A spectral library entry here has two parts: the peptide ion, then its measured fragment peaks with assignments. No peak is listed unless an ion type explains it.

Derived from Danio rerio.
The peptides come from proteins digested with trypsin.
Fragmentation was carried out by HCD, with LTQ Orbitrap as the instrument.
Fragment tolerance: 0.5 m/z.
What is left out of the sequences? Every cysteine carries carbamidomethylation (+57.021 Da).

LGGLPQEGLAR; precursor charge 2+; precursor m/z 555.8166
143.1	6	a2
171.1	6	b2
175.1	5	y1
228.1	36	b3
313.2	31	a4
385.8	45	y7++
410.3	2	a5
416.3	7	y4
442.3	5	y8++
538.3	3	a6
545.3	6	y5
673.4	5	y6
674.3	2	y6 13C
695.4	2	b7
753.4	11	y7-NH3
754.5	3	y7-NH3 13C
770.4	100	y7
771.4	35	y7 13C
936.5	1	b10
940.4	5	y9
997.5	7	y10
998.5	4	y10 13C
Confidence in the match: high, 99%